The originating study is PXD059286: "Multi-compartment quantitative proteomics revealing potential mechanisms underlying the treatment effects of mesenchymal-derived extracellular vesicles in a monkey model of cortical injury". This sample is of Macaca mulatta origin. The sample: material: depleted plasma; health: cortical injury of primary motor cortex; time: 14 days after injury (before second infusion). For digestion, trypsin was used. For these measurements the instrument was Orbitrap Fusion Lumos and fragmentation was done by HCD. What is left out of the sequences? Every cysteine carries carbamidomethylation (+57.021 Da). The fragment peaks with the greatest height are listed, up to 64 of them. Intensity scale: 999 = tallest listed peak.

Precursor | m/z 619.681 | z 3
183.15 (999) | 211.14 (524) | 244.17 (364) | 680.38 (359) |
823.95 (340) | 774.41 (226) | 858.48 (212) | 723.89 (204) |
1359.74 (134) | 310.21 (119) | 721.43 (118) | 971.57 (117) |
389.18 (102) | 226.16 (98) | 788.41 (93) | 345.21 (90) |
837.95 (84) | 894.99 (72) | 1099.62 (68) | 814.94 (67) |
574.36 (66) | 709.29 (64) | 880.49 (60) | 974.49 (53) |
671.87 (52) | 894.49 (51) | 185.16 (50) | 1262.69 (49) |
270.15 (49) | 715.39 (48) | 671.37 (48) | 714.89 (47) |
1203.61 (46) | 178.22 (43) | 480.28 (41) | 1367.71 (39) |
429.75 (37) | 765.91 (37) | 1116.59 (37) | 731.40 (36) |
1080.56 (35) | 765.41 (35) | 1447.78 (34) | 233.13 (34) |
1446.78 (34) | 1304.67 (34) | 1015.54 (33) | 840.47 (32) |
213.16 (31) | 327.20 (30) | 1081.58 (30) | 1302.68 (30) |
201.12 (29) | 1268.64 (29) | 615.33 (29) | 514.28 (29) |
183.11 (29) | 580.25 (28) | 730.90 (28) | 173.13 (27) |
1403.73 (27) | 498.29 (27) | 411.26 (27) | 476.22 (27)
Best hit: PIVTSPYQIHFTKTPK (prob. 99%)
Modified residues: none
Elemental formula: C88H137N21O23
Matched intensity: 84%
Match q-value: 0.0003
Observed mass: 1856.021 Da
Termini: one end was not made by the enzyme
Matched peaks: {"y2": 244.17, "y3": 345.21, "y5": 574.36, "y6": 721.43, "y7": 858.48, "y7^2": 429.75, "y8": 971.57, "y9": 1099.62, "y10": 1262.69, "y11": 1359.74, "y11^2": 680.38, "y12": 1446.78, "y12^2": 723.89, "y13^2": 774.41, "y14^2": 823.95, "y15^2": 880.49, "b2": 211.14, "b3": 310.21, "b4": 411.26, "b5": 498.29, "y2-18": 226.16, "y3-18": 327.20, "y7-18": 840.47, "y11-18^2": 671.37, "y12-18^2": 714.89, "y13-18^2": 765.41, "y14-18^2": 814.94, "b5-18": 480.28, "b12-17": 1367.71, "a2": 183.15, "VT-28 internal": 173.13, "VT-18 internal": 183.11, "IV-28 internal": 185.16, "VT internal": 201.12, "IV internal": 213.16, "PYQ internal": 389.18, "SPYQ internal": 476.22, "HFTK internal": 514.28, "y11-18^2 13C": 671.87, "y12-18^2 13C": 715.39, "y13-18^2 13C": 765.91, "y12 13C": 1447.78}